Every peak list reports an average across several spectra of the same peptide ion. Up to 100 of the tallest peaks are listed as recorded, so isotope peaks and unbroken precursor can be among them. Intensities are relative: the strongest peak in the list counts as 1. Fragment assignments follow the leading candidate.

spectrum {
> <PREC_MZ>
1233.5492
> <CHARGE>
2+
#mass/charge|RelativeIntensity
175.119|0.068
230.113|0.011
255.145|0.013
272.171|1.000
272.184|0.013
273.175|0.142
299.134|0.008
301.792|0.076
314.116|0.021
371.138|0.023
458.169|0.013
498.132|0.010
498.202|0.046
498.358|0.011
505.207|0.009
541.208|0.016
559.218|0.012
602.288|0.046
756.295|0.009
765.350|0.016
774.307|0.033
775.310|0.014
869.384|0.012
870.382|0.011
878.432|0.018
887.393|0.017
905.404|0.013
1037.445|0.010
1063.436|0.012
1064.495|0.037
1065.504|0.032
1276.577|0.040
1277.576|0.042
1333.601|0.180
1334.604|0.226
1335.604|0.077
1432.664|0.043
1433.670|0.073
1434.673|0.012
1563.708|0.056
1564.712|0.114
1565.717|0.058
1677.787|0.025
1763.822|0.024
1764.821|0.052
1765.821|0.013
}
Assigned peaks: y1 at 175.12 | y2 at 272.17 | y6 at 602.29 | y7 at 765.35 | y8 at 878.43 | y10 at 1064.50 | y12 at 1276.58 | y13 at 1333.60 | y14 at 1432.66 | b3 at 314.12 | b4 at 371.14 | b5 at 458.17 | b6 at 559.22 | b8 at 774.31 | b9 at 887.39 | y2-NH3 at 255.15 | b6-H2O at 541.21 | b8-H2O at 756.30 | b9-H2O at 869.38 | TQ internal at 230.11 | y2 M+1 at 273.18 | b8 M+1 at 775.31 | b9-H2O M+1 at 870.38 | y10 M+1 at 1065.50 | y12 M+1 at 1277.58 | y13 M+1 at 1334.60 | y13 M+2 at 1335.60 | y14 M+1 at 1433.67 | y14 M+2 at 1434.67
Rank 1: E[Glu->pyro-Glu]AMGSTQSIM[Oxidation]VGPDGELYGASDPR, probability 99%
Molecular formula: C102H160N28O39S2; Theoretical neutral mass: 2465.0839 Da; Matched intensity: 80%

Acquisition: The sample was obtained from Escherichia coli. The fragments were produced by HCD.